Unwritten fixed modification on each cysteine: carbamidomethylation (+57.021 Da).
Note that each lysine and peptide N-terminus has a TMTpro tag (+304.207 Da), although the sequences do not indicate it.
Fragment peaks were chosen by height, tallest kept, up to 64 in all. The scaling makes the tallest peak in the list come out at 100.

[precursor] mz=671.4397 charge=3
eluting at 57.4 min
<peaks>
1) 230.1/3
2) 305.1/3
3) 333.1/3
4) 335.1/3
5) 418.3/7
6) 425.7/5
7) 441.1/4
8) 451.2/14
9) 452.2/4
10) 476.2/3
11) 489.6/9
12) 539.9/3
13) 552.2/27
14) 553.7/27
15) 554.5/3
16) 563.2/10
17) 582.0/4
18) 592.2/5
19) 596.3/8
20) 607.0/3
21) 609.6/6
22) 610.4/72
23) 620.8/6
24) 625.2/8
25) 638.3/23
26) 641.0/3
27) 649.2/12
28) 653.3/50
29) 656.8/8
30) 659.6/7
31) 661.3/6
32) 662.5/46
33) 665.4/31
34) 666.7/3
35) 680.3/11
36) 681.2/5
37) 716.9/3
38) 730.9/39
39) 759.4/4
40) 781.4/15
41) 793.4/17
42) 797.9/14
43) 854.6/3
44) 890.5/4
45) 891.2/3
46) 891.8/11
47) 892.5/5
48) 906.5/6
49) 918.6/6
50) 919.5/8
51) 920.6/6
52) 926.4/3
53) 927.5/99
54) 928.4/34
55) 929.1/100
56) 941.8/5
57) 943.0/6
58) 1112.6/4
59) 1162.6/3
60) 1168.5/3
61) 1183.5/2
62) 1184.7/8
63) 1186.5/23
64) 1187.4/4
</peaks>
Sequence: IKQQLLQTK (prob. 99%)
PTMs: only the fixed ones | Calculated monoisotopic mass: 2011.2975 Da | Error: -0.1 ppm | Matched intensity: 35% | Source protein: Dystrophin (DMD, P11532) | Measured neutral mass: 2011.297 Da | Residues the ladder does not order: none
Fragment assignments: 610.4 is b5²⁺, 730.9 is b7²⁺, 665.4 is precursor-H2O³⁺, 553.7 is b4²⁺, 552.2 is y2, 793.4 is y4, 781.4 is b8²⁺, 451.2 is y1, 797.9 is y8²⁺, 680.3 is y3, 489.6 is b3²⁺, 418.3 is b1, 906.5 is y5, 425.7 is b2²⁺, 681.2 is y3+i, 452.2 is y1+i, 582.0 is y7²⁺, 1162.6 is y7

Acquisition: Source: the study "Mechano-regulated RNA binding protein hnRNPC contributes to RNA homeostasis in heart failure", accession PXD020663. The sample under study is from Homo sapiens. For digestion, trypsin was used. Instrument = Orbitrap Fusion Lumos; fragmentation = CID. The fragment scans are low resolution (about ±0.5 m/z).